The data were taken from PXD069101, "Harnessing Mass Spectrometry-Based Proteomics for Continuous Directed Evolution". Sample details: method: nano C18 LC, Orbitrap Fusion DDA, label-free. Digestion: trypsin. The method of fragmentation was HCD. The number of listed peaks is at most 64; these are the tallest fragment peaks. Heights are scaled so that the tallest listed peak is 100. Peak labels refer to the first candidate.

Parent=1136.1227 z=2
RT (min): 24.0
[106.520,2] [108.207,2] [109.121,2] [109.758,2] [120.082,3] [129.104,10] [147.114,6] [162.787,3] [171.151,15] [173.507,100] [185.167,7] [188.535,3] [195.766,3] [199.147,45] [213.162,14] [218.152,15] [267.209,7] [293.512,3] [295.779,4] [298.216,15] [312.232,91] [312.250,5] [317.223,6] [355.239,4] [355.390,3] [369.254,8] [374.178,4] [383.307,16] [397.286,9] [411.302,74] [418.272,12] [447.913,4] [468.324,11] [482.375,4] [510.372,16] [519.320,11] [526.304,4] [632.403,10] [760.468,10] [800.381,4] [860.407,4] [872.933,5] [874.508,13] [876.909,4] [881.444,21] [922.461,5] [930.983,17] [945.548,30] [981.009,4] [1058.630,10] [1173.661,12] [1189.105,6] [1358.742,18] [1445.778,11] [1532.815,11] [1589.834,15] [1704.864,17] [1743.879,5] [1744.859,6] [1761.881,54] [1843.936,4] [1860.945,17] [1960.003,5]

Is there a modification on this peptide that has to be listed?
Yep: deamidation on N7.

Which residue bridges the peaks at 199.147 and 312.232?
Difference 113.085, in line with leucine or isoleucine (L/I) (residue mass 113.084).

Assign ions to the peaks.
147.114  y1 +K
218.152  y2 +A
317.223  y3 +V
418.272  y4 +T
519.320  y5 +T
632.403  y6 +L
760.468  y7 +Q
874.508  y8 +N
945.548  y9 +A
1058.630  y10 +I
1173.661  y11 +D
1358.742  y13 +GQ
1445.778  y14 +S
1532.815  y15 +S
1589.834  y16 +G
1704.864  y17 +N[Deamidated]
1761.881  y18 +G
881.444  y18^2+
1860.945  y19 +V
930.983  y19^2+
1960.003  y20 +V
199.147  b2 +VV
312.232  b3 +I
411.302  b4 +V
510.372  b5 +V
129.104  y1-H2O
1743.879  y18-H2O
1744.859  y18-NH3
872.933  y18-NH3^2+
1843.936  y19-NH3
922.461  y19-NH3^2+
171.151  a2
383.307  a4
482.375  a5
185.167  internal VI-CO
213.162  internal VI
369.254  internal IVVG

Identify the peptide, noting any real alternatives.
VVIVVGN[Deamidated]GSSGQDIANQLTTVAK
Match probability: 99%

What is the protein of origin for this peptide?
Thiol-specific monooxygenase (FMO1, P38866), residues 190 to 212.

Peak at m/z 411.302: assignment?
The ion observed at m/z 411.302 is b4. It represents the first 4 residues (VVIV), charge 1+.